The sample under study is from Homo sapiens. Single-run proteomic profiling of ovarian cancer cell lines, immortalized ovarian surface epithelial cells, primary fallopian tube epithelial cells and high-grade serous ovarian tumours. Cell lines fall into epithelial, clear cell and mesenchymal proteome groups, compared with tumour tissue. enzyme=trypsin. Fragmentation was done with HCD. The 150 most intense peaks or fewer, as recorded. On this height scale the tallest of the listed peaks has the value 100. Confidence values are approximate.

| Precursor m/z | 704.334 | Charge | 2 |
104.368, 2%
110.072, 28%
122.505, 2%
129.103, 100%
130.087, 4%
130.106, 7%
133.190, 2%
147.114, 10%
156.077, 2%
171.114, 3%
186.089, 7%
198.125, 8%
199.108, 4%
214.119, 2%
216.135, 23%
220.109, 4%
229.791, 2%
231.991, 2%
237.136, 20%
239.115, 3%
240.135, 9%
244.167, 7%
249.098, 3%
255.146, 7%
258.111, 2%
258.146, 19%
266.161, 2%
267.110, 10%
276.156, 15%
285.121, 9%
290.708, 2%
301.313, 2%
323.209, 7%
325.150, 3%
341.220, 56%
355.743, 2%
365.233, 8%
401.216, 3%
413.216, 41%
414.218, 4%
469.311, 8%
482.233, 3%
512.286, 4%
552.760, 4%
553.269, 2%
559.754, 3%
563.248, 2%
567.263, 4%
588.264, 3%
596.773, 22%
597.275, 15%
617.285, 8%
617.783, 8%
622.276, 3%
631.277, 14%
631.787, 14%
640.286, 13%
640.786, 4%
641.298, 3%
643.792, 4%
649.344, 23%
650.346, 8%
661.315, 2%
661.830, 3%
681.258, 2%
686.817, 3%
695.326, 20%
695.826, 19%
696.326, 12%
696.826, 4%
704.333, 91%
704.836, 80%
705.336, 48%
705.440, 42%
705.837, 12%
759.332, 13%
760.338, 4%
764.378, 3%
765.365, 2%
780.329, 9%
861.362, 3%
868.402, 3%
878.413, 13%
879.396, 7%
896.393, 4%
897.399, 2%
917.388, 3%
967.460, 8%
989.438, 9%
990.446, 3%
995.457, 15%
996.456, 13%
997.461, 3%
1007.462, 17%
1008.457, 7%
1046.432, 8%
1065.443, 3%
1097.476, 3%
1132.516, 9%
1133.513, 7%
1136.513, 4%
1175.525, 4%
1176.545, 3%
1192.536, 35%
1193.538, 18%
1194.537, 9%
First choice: SKGQENDHVHEK
Assignment confidence: very strong
Also possible: none in contention
Modifications: none
Molecular formula: C57H90N20O22
Monoisotopic mass: 1406.6539 Da
Share of listed intensity explained: 75%
Residues the ladder does not order: S1-K2, G3-Q4
Fragment assignments: 110.072 immonium H, 129.103 y1-H2O+, 130.087 y1-NH3+, 130.106 y1-H2O+ isotope, 147.114 y1+, 186.089 internal-GQ, 198.125 b2-H2O+, 199.108 b2-NH3+, 216.135 b2+, 237.136 internal-HV, 239.115 internal-HE-CO, 249.098 internal-HE-H2O, 255.146 b3-H2O+, 258.111 internal-QE, 258.146 y2-H2O+, 267.110 internal-HE, 276.156 y2+, 401.216 b4+, 413.216 y3+, 414.218 y3+ isotope, 512.286 y4+, 559.754 y9-NH3++, 588.264 y10-NH3++, 596.773 y10++, 597.275 y10++ isotope, 622.276 b11-H2O++, 631.277 b11++, 649.344 y5+, 650.346 y5+ isotope, 695.326 parent-H2O++, 695.826 parent-H2O++ isotope, 696.326 parent-H2O++ 2nd isotope, 696.826 parent-H2O++ 3rd isotope, 704.333 parent++, 704.836 parent++ isotope, 705.336 parent++ 2nd isotope, 705.837 parent++ 3rd isotope, 759.332 b7+, 760.338 b7+ isotope, 764.378 y6+, 878.413 y7+, 896.393 b8+, 897.399 b8+ isotope, 967.460 a9+, 989.438 y8-H2O+, 990.446 y8-H2O+ isotope, 995.457 b9+, 996.456 b9+ isotope, 997.461 b9+ 2nd isotope, 1007.462 y8+, 1008.457 y8+ isotope, 1132.516 b10+, 1133.513 b10+ isotope, 1175.525 y10-NH3+, 1192.536 y10+, 1193.538 y10+ isotope, 1194.537 y10+ 2nd isotope